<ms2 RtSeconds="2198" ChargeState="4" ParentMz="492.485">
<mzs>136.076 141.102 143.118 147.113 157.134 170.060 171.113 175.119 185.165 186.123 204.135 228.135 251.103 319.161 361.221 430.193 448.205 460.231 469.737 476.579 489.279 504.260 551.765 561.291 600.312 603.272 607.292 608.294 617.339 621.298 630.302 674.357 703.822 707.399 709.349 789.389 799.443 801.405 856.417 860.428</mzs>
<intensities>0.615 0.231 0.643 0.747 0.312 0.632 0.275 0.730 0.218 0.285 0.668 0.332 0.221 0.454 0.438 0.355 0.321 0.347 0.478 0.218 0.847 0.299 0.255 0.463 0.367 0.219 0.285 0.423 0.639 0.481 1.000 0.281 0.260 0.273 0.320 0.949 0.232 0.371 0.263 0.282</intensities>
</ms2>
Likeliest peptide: RGQTC[Carbamidomethyl]VVHYTGM[Oxidation]LEDGK - 99%
Formula: C81H131N25O28S2; Explained intensity: 39%; Cleavages seen: 9 of 16; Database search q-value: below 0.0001; Protein match: Peptidyl-prolyl cis-trans isomerase FKBP1A (FKBP1A, P62942); Position in protein: 19-35; Protein's organism: Homo sapiens; Residues the ladder does not order: R1-C5, Y9-G11
Assigned peaks: 136.076 (Y immonium), 147.113 (y1), 186.123 (y2-18), 204.135 (y2), 319.161 (y3), 430.193 (y4-18), 448.205 (y4), 469.737 (b8^2), 561.291 (y5), 603.272 (b5), 621.298 (b11-18^2), 630.302 (b11^2), 703.822 (b12^2), 801.405 (b7)

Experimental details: Organism: Homo sapiens. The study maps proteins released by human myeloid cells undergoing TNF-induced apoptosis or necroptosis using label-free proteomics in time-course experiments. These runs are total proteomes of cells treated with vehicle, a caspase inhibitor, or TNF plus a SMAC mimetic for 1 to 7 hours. Conditions of this sample: time: 7 h; method: label-free. The enzyme used for digestion was trypsin. Fragmentation used: HCD.